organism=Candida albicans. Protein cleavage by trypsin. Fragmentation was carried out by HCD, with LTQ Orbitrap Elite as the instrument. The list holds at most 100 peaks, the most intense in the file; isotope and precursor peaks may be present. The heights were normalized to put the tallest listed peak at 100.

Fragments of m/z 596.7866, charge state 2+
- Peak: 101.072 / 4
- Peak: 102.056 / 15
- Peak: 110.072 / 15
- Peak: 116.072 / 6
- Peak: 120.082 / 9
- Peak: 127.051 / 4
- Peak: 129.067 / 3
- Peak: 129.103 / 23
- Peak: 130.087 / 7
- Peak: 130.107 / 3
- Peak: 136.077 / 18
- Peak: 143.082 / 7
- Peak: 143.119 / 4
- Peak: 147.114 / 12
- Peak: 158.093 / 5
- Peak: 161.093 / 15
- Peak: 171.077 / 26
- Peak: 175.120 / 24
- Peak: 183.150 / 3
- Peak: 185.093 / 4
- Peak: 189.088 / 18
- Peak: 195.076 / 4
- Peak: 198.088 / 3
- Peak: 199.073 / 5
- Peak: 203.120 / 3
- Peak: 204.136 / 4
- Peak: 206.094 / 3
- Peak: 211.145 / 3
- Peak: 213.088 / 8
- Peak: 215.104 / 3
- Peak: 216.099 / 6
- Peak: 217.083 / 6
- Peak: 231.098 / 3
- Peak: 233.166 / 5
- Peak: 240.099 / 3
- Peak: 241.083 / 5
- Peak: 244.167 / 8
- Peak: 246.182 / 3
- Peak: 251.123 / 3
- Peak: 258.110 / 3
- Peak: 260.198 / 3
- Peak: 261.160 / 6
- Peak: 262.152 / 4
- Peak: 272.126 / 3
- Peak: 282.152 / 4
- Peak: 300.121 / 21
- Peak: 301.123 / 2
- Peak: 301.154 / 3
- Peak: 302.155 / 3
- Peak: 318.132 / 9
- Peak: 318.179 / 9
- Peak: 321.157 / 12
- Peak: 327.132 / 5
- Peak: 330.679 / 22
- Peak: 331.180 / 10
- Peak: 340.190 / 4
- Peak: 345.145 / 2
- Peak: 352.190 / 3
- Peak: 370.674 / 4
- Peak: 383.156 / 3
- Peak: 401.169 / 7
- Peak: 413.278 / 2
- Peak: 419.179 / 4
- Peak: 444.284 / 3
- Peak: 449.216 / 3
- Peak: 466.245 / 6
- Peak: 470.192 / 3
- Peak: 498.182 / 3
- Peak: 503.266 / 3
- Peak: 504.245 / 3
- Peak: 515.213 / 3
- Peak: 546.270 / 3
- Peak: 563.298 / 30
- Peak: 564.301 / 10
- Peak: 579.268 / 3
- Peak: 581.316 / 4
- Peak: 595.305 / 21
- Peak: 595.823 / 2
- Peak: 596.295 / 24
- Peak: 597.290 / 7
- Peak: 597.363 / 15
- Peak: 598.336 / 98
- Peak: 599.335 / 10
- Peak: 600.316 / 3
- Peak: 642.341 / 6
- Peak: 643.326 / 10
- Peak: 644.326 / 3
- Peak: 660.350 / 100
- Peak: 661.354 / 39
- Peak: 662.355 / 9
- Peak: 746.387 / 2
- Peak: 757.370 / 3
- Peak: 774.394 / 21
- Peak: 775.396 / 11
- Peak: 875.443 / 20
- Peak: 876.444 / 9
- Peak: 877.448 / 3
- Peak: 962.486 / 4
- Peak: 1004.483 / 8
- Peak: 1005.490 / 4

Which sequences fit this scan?
TSETNPPGFSR (prob. 99%)

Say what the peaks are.
y6 660.350, y6 iso1 661.354, y5 563.298, b2-H2O 171.077, y1 175.120, y6 2+ 330.679, b3-H2O 300.121, y7 774.394, y8 875.443, b2 189.088, a2 161.093, E immonium 102.056, y7 iso1 775.396, y6 2+ iso1 331.180, y6-NH3 643.326, y5 iso1 564.301, y8 iso1 876.444, F immonium 120.082, b3 318.132, y6 iso2 662.355, int(ET-H2O) 213.088, y9 1004.483, b4-H2O 401.169, y4 466.245, y6-H2O 642.341, int(SE) 217.083, int(TN) 216.099, int(SE-H2O) 199.073, int(ETN-H2O) 327.132, y1-NH3 158.093, b4 419.179, y5 2+ 282.152, y9 iso1 1005.490, y2 262.152, y5-NH3 546.270, y6-NH3 iso1 644.326, y7-NH3 757.370, y8 iso2 877.448, b5-H2O 515.213, y4-NH3 449.216, int(ET) 231.098, int(TN-H2O) 198.088, int(ETN) 345.145, b3-H2O iso1 301.123

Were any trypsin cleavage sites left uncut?
No.

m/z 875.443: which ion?
The peak at m/z 875.443 is y8: the last 8 residues (TNPPGFSR), charge 1+.

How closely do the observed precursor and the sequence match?
The m/z calculates to 596.7833, so the error is +5.6 ppm.

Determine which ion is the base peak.
The identity of the m/z 660.350 peak is y6: the last 6 residues (PPGFSR), charge 1+.